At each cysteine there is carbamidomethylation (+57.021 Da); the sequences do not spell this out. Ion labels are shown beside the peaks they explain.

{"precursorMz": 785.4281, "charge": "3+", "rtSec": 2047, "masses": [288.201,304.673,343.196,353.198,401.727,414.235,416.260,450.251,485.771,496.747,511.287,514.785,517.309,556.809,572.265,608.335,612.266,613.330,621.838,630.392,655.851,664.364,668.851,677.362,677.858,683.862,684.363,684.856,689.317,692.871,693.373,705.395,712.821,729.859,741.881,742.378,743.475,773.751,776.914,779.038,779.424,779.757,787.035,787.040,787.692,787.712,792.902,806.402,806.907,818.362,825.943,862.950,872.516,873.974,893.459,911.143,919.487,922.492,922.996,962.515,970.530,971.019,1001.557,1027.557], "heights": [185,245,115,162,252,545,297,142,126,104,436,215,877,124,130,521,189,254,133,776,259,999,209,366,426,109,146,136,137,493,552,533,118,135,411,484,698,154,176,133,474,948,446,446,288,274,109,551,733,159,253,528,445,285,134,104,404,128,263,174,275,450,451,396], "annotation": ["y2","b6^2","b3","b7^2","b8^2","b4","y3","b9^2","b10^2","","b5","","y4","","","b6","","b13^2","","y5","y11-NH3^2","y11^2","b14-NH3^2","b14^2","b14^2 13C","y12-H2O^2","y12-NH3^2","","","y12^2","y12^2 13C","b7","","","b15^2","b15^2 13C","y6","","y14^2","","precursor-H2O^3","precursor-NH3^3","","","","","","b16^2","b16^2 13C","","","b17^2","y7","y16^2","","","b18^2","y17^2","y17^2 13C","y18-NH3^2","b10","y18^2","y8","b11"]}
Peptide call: KDVAPPPPPAGPTQEELLTQIR 0.99
Monoisotopic mass: 2353.2642 Da | Precursor mass error: -0.7 ppm | Intensity explained: 82% | Backbone bonds with an ion: 17 of 21 | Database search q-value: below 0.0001 | Neutral mass: 2353.262 Da | Order taken from the database: K1-V3, P12-T13, I21-R22

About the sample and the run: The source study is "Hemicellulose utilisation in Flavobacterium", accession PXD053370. Sample organism: Flavobacterium sp. F52. Recorded for this sample: strain: DSM2064 (UW101); material: whole cells; medium: minimal A medium with xyloglucan. The sample was digested using trypsin. For these measurements the instrument was Orbitrap Fusion.